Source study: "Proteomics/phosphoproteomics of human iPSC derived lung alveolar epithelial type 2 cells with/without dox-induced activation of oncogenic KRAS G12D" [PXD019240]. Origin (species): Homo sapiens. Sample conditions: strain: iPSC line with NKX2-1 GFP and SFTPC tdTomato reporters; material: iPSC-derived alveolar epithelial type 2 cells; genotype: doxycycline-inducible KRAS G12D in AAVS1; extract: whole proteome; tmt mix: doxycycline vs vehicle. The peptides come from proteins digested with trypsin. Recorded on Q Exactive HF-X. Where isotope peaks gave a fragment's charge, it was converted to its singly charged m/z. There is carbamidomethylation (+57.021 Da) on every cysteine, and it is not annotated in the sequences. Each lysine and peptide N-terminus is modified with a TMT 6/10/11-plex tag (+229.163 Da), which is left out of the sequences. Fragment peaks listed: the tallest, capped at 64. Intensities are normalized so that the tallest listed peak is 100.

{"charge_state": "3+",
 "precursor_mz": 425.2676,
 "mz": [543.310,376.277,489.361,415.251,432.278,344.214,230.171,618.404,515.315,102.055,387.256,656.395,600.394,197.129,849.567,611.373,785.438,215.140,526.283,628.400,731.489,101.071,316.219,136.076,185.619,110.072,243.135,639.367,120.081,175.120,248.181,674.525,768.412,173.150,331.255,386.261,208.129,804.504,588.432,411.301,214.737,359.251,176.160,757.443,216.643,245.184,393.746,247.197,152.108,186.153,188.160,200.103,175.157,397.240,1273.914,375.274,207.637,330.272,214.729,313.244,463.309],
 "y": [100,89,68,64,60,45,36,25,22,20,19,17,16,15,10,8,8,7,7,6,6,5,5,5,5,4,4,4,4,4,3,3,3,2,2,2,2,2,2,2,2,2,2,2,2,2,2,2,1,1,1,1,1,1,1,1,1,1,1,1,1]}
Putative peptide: NAQLELK 99%
PTMs: only the fixed ones | Chemical formula: C51[13C]8H102N12[15N]2O16 | Protein match: DnaJ homolog subfamily C member 7 (DNAJC7, Q99615) | Location: 369-375 | Organism: Homo sapiens | Order not shown by the fragments: none
Marked peaks:
y1 376.277
y2 489.361
y2++ 245.184
y3 618.404
y4 731.489
b1 344.214
b2 415.251
b3 543.310
b4 656.395
b5 785.438
y1-NH3 359.251
y3-H2O 600.394
b2-H2O 397.240
b3-NH3 526.283
b4-NH3 639.367
b5-NH3 768.412
a1 316.219
a2 387.256
a3 515.315
a4 628.400
a5 757.443
internal AQ 200.103
internal LE-CO 215.140
internal LE 243.135
Imm-Q 101.071
Imm-E 102.055
tag ion 230.171